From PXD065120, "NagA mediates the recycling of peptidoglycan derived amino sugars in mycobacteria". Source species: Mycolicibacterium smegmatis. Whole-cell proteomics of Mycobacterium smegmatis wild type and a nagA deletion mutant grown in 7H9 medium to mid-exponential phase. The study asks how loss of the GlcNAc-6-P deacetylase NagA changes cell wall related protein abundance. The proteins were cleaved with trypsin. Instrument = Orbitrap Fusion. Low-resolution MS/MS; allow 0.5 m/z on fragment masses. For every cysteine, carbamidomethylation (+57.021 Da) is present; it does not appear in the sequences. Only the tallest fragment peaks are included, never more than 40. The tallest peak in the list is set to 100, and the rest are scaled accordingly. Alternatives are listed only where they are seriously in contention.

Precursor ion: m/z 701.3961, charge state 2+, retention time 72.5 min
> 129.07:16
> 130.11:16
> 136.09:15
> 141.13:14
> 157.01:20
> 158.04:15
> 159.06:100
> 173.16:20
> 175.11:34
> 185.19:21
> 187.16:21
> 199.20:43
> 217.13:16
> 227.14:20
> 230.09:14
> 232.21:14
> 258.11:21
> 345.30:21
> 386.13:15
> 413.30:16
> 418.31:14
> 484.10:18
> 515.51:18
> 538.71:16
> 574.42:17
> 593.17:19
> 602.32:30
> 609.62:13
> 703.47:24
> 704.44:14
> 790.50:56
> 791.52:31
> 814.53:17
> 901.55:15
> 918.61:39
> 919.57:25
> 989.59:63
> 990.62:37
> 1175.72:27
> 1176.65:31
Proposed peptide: LIWAQSTSGIIGR
Confidence: 99%
PTMs: none | Molecular formula: C63H104N18O18 | Mass error: +0.0 ppm | Bond coverage: 10 of 12 | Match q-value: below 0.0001 | Species: Mycolicibacterium smegmatis | Measured neutral mass: 1400.778 Da
Peak assignments:
> 129.07:16 (unknown)
> 130.11:16 (unknown)
> 136.09:15 (unknown)
> 141.13:14 (unknown)
> 157.01:20 (unknown)
> 158.04:15 (unknown)
> 159.06:100 (imm(W))
> 173.16:20 (unknown)
> 175.11:34 (y1)
> 185.19:21 (unknown)
> 187.16:21 (unknown)
> 199.20:43 (a2)
> 217.13:16 (unknown)
> 227.14:20 (b2)
> 230.09:14 (unknown)
> 232.21:14 (y2)
> 258.11:21 (unknown)
> 345.30:21 (y3)
> 386.13:15 (unknown)
> 413.30:16 (b3)
> 418.31:14 (unknown)
> 484.10:18 (b4)
> 515.51:18 (y5)
> 538.71:16 (unknown)
> 574.42:17 (unknown)
> 593.17:19 (unknown)
> 602.32:30 (y6)
> 609.62:13 (unknown)
> 703.47:24 (y7)
> 704.44:14 (y7 M+1)
> 790.50:56 (y8)
> 791.52:31 (y8 M+1)
> 814.53:17 (unknown)
> 901.55:15 (y9-NH3)
> 918.61:39 (y9)
> 919.57:25 (y9 M+1)
> 989.59:63 (y10)
> 990.62:37 (y10 M+1)
> 1175.72:27 (y11)
> 1176.65:31 (unknown)